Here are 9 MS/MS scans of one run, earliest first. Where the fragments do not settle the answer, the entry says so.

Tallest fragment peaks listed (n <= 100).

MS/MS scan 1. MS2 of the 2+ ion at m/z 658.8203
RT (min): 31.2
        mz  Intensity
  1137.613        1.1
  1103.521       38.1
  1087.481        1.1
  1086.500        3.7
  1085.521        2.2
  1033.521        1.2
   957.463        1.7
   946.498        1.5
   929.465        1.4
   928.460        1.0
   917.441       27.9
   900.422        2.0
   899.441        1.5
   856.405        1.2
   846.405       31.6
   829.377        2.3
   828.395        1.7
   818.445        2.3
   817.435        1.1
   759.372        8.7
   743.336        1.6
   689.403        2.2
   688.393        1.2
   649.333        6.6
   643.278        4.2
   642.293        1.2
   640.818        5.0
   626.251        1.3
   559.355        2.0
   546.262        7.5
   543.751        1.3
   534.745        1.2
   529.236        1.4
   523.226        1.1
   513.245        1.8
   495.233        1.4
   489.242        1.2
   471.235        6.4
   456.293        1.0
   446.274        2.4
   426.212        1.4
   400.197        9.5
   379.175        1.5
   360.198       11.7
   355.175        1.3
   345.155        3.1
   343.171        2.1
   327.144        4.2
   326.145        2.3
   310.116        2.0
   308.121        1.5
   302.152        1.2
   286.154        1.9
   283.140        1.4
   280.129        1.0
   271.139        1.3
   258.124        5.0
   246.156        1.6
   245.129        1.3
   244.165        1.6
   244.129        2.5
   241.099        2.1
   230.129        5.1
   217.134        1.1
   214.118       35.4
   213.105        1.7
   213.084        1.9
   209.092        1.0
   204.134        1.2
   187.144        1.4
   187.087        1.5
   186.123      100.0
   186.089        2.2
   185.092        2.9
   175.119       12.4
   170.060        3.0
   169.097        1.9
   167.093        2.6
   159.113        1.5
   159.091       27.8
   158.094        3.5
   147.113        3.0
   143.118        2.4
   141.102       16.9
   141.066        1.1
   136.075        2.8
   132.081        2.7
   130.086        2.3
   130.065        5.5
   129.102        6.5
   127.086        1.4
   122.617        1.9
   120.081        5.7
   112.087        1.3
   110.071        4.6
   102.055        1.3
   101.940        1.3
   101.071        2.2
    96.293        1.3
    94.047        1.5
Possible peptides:
- (+57.02)-GVWASVNGEGQR [0.70]
- anything else [0.30]
Ions assigned: 101.071 Q immonium, 102.055 E immonium, 112.087 R-NH3 immonium, 158.094 y1-NH3, 159.091 W immonium, 175.119 y1, 186.123 a2, 214.118 b2, 230.129 WA-CO internal, 258.124 WA internal, 271.139 VNG internal, 286.154 y2-NH3, 327.144 WAS-H2O internal, 343.171 y3-NH3, 345.155 WAS internal, 360.198 y3, 400.197 b3, 471.235 b4, 489.242 y4, 529.236 y5-NH3, 543.751 y10-NH3++, 546.262 y5, 642.293 y6-H2O, 643.278 y6-NH3, 759.372 y7, 828.395 b8, 829.377 y8-NH3, 846.405 y8, 900.422 y9-NH3, 917.441 y9, 1086.500 y10-NH3, 1103.521 y10

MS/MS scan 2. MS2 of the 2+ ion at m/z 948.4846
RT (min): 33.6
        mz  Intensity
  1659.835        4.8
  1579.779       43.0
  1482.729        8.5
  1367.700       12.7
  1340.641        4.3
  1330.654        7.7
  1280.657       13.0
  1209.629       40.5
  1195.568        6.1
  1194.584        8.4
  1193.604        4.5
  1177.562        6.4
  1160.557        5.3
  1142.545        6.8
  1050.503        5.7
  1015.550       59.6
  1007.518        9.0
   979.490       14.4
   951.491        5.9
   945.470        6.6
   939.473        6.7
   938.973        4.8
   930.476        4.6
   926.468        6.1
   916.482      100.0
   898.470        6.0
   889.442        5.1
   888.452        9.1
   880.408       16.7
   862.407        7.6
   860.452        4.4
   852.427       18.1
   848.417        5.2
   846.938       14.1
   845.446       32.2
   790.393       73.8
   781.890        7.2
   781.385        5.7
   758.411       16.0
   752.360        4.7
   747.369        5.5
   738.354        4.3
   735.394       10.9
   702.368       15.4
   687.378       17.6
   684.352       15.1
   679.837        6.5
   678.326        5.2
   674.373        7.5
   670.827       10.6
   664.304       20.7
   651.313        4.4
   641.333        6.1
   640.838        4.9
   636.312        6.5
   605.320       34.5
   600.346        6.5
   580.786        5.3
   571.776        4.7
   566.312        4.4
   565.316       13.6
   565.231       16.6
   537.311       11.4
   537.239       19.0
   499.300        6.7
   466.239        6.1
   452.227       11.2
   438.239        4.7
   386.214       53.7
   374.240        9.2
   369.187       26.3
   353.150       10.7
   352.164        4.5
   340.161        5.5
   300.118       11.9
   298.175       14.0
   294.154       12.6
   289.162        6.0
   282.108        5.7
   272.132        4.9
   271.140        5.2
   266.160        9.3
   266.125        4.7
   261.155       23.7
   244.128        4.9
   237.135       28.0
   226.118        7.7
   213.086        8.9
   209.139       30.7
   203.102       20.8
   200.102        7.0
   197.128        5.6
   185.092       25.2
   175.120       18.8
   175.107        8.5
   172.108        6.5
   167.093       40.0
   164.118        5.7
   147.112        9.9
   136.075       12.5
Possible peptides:
- HVSQLHWGGGTPTYLNK selected as M+1 [0.99]
Formula: C86H127N25O24
Backbone bonds with an ion: 11 of 16
Species: Escherichia coli
Ions assigned: 136.075 Y immonium, 147.112 y1, 209.139 a2, 237.135 b2, 244.128 y2-NH3, 261.155 y2, 374.240 y3, 438.239 y8-H2O++, 452.227 b4, 466.239 SQLH internal, 537.311 y4, 565.316 b5, 571.776 b11-H2O++, 580.786 b11++, 670.827 b13-H2O++, 674.373 a6, 679.837 b13++, 684.352 b6-H2O, 702.368 b6, 735.394 y6, 752.360 b14-H2O++, 860.452 a7, 888.452 b7, 938.973 p-H2O++, 939.473 p-NH3++, 945.470 b8, 1007.518 y10, 1142.545 b11-H2O, 1160.557 b11, 1193.604 y11, 1330.654 y12, 1340.641 b13-H2O

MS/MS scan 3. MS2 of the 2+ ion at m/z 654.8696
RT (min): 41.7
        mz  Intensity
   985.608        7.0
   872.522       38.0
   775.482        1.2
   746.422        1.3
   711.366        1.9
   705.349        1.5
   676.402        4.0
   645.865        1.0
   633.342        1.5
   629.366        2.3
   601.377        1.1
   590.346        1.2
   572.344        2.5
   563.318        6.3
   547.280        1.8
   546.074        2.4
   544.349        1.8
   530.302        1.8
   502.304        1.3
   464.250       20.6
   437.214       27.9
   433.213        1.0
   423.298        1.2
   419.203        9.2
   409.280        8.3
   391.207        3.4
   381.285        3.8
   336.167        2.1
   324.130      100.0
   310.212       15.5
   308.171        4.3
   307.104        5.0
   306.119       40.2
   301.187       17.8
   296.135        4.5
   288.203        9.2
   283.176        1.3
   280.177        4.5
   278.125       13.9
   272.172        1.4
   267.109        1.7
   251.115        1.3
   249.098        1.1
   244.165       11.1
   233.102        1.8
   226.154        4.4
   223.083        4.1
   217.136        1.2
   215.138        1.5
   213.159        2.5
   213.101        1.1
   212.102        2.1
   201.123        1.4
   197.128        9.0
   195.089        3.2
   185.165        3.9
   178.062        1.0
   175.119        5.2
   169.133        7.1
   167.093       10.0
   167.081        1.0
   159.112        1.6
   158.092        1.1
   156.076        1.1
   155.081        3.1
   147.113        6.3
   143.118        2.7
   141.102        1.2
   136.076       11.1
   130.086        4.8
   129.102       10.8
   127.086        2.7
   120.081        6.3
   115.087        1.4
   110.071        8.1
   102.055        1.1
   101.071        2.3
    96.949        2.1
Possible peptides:
- EH(+57.02)IPVLVYGPK [0.60]
- (+57.02)-EHIPVLVYGPK [0.15]
- anything else [0.25]
Ions assigned for the leading candidate: 102.055 a1, 110.071 H immonium, 127.086 GP-CO internal, 129.102 y1-H2O, 130.086 y1-NH3, 136.076 Y immonium, 147.113 y1, 155.081 GP internal, 169.133 PV-CO internal, 185.165 VL-CO internal, 197.128 PV internal, 213.159 VL internal, 226.154 y2-H2O, 244.165 y2, 280.177 H(+57.02)I-CO internal, 283.176 y3-H2O, 296.135 a2, 301.187 y3, 306.119 b2-H2O, 308.171 H(+57.02)I internal, 310.212 IPV internal, 324.130 b2, 409.280 PVLV internal, 419.203 b3-H2O, 423.298 IPVL internal, 437.214 b3, 464.250 y4, 563.318 y5, 572.344 PVLVY internal, 590.346 y10++, 629.366 PVLVYG internal, 645.865 p-H2O++, 676.402 y6, 746.422 b6, 872.522 y8, 985.608 y9

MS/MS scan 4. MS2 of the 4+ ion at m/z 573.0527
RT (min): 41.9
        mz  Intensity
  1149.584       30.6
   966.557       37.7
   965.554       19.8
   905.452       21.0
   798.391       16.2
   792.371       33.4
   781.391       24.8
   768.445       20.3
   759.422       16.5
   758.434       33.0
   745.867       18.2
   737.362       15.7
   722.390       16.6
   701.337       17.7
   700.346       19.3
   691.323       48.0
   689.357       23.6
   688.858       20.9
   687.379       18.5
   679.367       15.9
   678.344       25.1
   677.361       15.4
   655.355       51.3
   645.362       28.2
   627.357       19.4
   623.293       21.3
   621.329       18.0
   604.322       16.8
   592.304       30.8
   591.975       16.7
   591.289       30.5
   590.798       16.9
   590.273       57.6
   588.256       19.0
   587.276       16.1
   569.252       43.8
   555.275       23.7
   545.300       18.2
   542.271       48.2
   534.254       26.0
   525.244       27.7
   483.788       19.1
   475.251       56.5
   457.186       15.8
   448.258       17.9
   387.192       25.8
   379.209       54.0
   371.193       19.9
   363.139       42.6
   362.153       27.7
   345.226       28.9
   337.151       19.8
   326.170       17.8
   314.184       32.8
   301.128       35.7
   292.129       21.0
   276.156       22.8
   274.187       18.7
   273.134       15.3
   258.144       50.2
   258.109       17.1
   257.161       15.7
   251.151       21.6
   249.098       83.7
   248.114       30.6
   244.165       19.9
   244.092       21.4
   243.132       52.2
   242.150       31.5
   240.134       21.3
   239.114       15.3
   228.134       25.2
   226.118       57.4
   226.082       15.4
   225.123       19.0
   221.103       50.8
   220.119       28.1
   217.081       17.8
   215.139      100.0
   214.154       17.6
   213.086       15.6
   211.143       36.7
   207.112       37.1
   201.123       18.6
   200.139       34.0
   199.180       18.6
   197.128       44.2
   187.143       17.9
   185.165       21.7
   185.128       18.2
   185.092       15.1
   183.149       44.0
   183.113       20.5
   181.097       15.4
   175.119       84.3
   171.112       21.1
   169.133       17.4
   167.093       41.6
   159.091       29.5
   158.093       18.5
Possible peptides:
- LQHYLIENKPLFTTDAQEK selected as M+1 [0.90]
- LQHYLIEN(+0.98)KPLFTTDAQEK [0.10]
Formula: C104H162N26O32
Backbone bonds with an ion: 11 of 18
Species: Escherichia coli
Ions assigned for the leading candidate: 214.154 a2, 225.123 b2-NH3, 242.150 b2, 258.144 y2-H2O, 276.156 y2, 379.209 b3, 475.251 y4, 525.244 b4-NH3, 542.271 b4, 590.273 y5, 627.357 a5, 655.355 b5, 691.323 y6, 768.445 b6, 792.371 y7, 1149.584 y10

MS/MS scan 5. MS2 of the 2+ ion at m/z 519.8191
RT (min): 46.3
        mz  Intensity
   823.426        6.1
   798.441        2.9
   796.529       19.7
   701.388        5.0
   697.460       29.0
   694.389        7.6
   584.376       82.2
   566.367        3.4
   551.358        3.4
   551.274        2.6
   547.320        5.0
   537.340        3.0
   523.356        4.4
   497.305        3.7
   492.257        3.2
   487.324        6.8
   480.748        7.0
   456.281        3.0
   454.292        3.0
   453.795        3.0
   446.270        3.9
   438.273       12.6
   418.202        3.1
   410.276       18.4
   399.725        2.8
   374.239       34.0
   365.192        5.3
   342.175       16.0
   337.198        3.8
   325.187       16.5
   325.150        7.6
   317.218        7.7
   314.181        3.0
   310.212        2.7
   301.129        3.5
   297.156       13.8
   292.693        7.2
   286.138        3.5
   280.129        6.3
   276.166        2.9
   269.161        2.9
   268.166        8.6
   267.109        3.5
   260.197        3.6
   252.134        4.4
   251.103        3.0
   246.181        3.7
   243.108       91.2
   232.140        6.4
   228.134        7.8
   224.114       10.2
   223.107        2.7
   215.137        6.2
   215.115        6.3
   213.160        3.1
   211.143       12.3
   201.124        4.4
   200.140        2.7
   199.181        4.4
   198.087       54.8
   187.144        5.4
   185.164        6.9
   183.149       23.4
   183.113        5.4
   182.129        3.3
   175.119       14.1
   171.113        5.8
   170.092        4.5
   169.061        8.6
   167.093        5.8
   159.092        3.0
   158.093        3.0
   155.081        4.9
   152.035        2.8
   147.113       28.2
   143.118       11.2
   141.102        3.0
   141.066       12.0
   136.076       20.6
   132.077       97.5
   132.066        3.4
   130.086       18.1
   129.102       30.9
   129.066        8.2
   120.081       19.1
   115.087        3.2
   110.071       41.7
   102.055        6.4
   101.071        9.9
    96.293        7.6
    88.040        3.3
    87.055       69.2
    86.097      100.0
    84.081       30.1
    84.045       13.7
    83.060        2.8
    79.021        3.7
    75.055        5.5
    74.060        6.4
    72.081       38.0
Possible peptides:
- (+57.02)-GQVLPIGGLK [0.70]
- anything else [0.30]
Ions assigned: 72.081 V immonium, 84.045 Q-NH3 immonium, 84.081 K-NH3 immonium, 86.097 L/I immonium, 87.055 a1, 101.071 Q immonium, 129.102 y1-H2O, 130.086 y1-NH3, 143.118 IG-CO internal, 147.113 y1, 171.113 IG internal, 183.149 LP-CO internal, 185.164 VL-CO internal, 200.140 QV-CO internal, 211.143 LP internal, 213.160 VL internal, 215.115 a2, 228.134 QV internal, 243.108 b2, 260.197 y2, 268.166 PIG internal, 292.693 y6++, 310.212 VLP internal, 314.181 a3, 317.218 y3, 325.150 b3-NH3, 325.187 PIGG internal, 342.175 b3, 374.239 y4, 438.273 QVLP internal, 487.324 y5, 584.376 y6, 697.460 y7, 796.529 y8

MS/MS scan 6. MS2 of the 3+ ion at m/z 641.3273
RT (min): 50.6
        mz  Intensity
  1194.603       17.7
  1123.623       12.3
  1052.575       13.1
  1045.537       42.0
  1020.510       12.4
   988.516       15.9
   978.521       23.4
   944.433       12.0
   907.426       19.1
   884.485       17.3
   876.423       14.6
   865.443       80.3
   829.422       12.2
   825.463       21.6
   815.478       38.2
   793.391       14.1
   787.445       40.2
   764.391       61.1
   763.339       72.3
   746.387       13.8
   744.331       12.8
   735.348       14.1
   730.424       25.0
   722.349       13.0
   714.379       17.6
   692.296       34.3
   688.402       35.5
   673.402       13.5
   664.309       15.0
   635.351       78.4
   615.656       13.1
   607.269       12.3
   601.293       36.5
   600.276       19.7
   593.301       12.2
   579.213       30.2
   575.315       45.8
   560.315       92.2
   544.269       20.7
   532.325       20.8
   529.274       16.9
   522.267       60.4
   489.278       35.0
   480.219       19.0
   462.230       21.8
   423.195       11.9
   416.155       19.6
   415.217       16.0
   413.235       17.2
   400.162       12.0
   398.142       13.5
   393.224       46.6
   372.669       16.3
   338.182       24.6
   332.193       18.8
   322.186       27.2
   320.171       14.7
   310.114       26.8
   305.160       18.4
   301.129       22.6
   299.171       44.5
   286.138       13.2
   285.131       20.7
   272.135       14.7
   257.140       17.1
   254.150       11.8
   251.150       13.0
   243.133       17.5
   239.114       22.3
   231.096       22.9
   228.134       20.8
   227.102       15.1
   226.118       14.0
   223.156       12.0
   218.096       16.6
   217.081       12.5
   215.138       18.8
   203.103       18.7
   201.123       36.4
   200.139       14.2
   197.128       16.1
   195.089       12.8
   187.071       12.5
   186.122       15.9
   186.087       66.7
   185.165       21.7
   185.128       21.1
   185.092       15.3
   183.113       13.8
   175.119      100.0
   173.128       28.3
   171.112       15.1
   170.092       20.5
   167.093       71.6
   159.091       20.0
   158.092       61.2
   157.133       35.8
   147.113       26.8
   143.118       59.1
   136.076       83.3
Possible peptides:
- VTHFDKTDITELEAFR [0.99]
Formula: C86H132N22O28
Precursor error: +1.0 ppm
Backbone bonds with an ion: 14 of 15
Species: Escherichia coli
Ions assigned: 158.092 y1-NH3, 173.128 a2, 175.119 y1, 183.113 b2-H2O, 201.123 b2, 243.133 b4++, 305.160 y2-NH3, 320.171 b3-H2O, 322.186 y2, 338.182 b3, 393.224 y3, 400.162 HFD internal, 415.217 b7++, 522.267 y4, 529.274 b9++, 600.276 b5, 635.351 y5, 746.387 y6-H2O, 764.391 y6, 829.422 b7, 865.443 y7, 944.433 b8, 978.521 y8, 1194.603 y10

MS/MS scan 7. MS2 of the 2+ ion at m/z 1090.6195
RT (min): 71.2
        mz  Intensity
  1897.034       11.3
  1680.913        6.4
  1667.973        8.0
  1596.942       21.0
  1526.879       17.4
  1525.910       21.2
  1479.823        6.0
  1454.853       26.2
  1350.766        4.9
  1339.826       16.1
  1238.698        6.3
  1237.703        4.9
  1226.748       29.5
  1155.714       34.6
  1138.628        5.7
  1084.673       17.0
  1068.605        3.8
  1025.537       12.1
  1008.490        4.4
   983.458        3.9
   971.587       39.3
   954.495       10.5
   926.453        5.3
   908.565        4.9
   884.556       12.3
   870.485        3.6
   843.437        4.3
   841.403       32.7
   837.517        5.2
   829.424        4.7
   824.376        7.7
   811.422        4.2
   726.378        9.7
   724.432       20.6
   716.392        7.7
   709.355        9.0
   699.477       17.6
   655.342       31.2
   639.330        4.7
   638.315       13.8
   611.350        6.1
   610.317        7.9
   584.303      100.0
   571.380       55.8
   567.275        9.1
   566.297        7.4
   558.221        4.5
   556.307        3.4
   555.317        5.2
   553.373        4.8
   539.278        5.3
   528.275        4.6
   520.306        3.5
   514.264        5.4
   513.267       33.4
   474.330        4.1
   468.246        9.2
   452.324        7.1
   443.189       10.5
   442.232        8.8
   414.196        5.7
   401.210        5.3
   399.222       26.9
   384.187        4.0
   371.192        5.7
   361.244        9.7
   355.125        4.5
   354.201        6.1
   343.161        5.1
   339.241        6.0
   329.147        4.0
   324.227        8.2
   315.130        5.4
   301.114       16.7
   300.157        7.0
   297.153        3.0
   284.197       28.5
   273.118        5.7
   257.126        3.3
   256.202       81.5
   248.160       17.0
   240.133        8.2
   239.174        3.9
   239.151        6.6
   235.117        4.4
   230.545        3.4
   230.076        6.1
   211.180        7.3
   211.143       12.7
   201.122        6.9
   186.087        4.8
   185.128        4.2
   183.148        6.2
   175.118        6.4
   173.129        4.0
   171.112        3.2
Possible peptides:
- (+57.02)-LLDNAAADLAAISGQKPLITK [0.80]
- anything else [0.20]
Ions assigned: 171.112 b1, 173.129 IS-CO internal, 183.148 PL-CO internal, 185.128 LA internal, 186.087 NA internal, 201.122 IS internal, 211.143 PL internal, 230.076 DN internal, 248.160 y2, 256.202 a2, 257.126 NAA internal, 273.118 SGQ internal, 284.197 b2, 300.157 ADL internal, 301.114 DNA internal, 324.227 PLI internal, 329.147 AAAD internal, 339.241 KPL internal, 343.161 LDN internal, 361.244 y3, 371.192 AADL internal, 399.222 b3, 414.196 LDNA internal, 452.324 KPLI internal, 474.330 y4, 513.267 b4, 553.373 y5-H2O, 556.307 a5, 566.297 b5-H2O, 567.275 b5-NH3, 571.380 y5, 584.303 b5, 638.315 b6-NH3, 655.342 b6, 699.477 y6, 709.355 b7-NH3, 726.378 b7, 824.376 b8-NH3, 841.403 b8, 884.556 y8, 954.495 b9, 971.587 y9, 1008.490 b10-NH3, 1025.537 b10, 1084.673 y10, 1155.714 y11, 1226.748 y12, 1339.826 y13, 1454.853 y14, 1525.910 y15, 1596.942 y16, 1667.973 y17, 1897.034 y19

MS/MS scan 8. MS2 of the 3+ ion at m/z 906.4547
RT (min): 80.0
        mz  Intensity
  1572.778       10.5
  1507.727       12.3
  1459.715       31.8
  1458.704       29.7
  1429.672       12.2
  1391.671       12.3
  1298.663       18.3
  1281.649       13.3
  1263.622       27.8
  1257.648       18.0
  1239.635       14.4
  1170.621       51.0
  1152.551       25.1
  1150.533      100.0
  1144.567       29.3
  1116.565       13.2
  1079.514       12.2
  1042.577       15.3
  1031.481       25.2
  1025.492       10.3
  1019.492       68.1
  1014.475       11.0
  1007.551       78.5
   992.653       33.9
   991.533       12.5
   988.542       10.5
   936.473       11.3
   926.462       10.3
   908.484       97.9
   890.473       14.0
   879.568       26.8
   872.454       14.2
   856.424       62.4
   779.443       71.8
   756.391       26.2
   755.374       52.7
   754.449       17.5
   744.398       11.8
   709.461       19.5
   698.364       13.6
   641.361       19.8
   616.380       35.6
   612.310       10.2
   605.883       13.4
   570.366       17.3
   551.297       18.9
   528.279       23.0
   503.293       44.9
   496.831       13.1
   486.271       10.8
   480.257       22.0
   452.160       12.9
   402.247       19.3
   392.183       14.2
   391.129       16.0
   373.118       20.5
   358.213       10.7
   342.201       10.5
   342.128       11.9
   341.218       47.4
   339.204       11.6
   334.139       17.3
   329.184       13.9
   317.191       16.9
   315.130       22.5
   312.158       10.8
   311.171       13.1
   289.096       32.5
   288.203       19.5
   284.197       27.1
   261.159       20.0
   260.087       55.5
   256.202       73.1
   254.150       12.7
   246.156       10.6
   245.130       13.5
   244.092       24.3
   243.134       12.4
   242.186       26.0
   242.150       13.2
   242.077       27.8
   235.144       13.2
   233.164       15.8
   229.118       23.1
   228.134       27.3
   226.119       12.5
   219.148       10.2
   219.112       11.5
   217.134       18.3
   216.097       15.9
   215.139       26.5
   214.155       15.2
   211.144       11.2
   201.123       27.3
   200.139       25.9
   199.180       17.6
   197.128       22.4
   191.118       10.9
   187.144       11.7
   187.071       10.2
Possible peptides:
- DGSMIGLNKDILC(+57.02)QYVEYITNIR selected as M+2 [0.99]
Formula: C118H191N31O38S2
Backbone bonds with an ion: 14 of 22
Species: Escherichia coli
Ions assigned: 242.077 b3-H2O, 260.087 b3, 284.197 IGL internal, 288.203 y2, 311.171 ITN-H2O internal, 329.184 ITN internal, 342.201 DIL internal, 373.118 b4-H2O, 391.129 b4, 392.183 YVE internal, 402.247 y3, 452.160 C(+57.02)QY internal, 486.271 y4-NH3, 503.293 y4, 616.380 y5, 779.443 y6, 890.473 y7-H2O, 908.484 y7, 1007.551 y8, 1031.481 b10, 1116.565 a11, 1144.567 b11, 1170.621 y9, 1239.635 b12-H2O, 1257.648 b12, 1281.649 y10-NH3, 1298.663 y10, 1458.704 y11, 1459.715 y11 M+1

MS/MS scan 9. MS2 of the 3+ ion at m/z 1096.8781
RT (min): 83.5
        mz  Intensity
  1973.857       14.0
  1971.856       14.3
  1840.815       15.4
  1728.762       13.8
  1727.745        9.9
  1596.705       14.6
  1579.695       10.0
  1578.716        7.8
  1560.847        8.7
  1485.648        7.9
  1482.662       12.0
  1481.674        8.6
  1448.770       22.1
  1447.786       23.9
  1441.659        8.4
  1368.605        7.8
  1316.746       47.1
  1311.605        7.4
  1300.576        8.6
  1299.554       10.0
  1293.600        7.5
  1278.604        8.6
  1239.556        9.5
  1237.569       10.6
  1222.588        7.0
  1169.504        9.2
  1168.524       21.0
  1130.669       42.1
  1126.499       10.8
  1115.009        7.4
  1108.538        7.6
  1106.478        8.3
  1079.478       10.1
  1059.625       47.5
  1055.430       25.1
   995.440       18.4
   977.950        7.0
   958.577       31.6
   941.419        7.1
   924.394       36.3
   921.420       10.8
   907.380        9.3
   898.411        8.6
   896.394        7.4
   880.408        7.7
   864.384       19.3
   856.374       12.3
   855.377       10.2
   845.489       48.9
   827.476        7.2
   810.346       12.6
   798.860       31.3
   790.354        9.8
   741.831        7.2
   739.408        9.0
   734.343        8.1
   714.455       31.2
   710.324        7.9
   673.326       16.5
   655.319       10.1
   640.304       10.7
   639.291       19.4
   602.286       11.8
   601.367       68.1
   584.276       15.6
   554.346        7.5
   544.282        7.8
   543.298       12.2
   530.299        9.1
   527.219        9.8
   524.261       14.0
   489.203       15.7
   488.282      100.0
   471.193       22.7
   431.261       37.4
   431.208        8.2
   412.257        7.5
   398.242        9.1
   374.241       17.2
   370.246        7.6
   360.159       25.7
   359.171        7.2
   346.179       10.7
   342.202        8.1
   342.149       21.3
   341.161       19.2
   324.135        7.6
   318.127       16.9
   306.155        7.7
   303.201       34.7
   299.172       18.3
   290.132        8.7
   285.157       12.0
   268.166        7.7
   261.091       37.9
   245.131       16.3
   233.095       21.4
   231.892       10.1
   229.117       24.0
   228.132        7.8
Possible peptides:
- EMVELAPAHFADGNNMLMWATLMLLGGAVGK selected as M+1 [0.99]
Formula: C146H231N37O41S4
Backbone bonds with an ion: 22 of 30
Species: Escherichia coli
Ions assigned: 228.132 LGG internal, 229.117 VE internal, 233.095 a2, 245.131 ML internal, 261.091 b2, 285.157 GGAV internal, 290.132 MW-CO internal, 299.172 LGGA internal, 303.201 y3, 306.155 PAH internal, 318.127 MW internal, 341.161 WAT-H2O internal, 342.149 b3-H2O, 342.202 VEL internal, 346.179 TLM internal, 359.171 WAT internal, 360.159 b3, 374.241 y4, 431.208 LMW internal, 431.261 y5, 471.193 b4-H2O, 488.282 y6, 489.203 b4, 524.261 PAHFA internal, 584.276 b5-H2O, 601.367 y7, 602.286 b5, 639.291 PAHFAD internal, 655.319 b6-H2O, 673.326 b6, 714.455 y8, 741.831 b14++, 790.354 b15-NH3++, 798.860 b15++, 845.489 y9, 855.377 b16-H2O++, 864.384 b16++, 958.577 y10, 1059.625 y11, 1079.478 b19++, 1106.478 b20-NH3++, 1115.009 b20++, 1130.669 y12, 1278.604 b23-H2O++, 1293.600 b12-H2O, 1311.605 b12, 1316.746 y13, 1368.605 b13, 1447.786 y14, 1482.662 b14, 1560.847 y15, 1578.716 b15-H2O, 1579.695 b15-NH3, 1596.705 b15, 1727.745 b16, 1728.762 b16 M+1, 1840.815 b17, 1971.856 b18

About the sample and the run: The biological material was derived from Escherichia coli. Proteolysis was carried out with trypsin. The peptide ions were fragmented by HCD; the mass spectrometer was Q Exactive.